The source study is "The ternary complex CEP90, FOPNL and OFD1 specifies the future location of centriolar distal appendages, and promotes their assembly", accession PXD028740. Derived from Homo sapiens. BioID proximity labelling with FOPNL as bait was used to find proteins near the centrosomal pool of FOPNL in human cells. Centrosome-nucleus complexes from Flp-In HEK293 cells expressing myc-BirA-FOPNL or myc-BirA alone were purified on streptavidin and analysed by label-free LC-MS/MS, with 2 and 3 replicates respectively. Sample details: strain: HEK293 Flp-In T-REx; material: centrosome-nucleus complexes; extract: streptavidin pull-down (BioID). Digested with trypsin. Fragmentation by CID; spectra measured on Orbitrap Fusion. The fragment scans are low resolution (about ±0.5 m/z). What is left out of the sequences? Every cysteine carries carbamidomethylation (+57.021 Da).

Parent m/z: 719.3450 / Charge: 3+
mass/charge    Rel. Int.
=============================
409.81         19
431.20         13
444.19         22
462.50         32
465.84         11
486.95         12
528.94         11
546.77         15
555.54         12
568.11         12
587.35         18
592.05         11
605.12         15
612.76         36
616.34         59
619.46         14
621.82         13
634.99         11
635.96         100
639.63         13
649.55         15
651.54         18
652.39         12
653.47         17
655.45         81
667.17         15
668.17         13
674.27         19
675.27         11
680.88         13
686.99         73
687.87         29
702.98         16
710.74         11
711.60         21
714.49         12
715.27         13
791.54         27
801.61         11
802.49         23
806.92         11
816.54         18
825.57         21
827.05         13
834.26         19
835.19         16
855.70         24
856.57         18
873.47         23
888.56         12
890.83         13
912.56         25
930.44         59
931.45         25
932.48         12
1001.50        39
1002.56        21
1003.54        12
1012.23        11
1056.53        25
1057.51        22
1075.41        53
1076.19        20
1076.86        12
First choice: AGTATSPAGSSPAVAGGTQRPAED, probability 99%
Chemical formula: C87H142N28O36
Calculated monoisotopic mass: 2155.0142 Da
Error: -0.5 ppm
Bonds covered: 11 of 23
Source protein: Treacle protein (TCOF1, Q13428)
Measured neutral mass: 2155.013 Da
Residues the ladder does not order: A1-G9, P12-A13, P21-E23
Ions assigned:
m/z 431.20: y4
m/z 528.94: b13^2
m/z 587.35: y5
m/z 634.99: y13^2
m/z 714.49: b9
m/z 715.27: y6
m/z 816.54: y7
m/z 873.47: y8
m/z 888.56: b11
m/z 930.44: y9
m/z 931.45: y9 iso1
m/z 1001.50: y10
m/z 1002.56: y10 iso1
m/z 1012.23: b23^2
m/z 1056.53: b13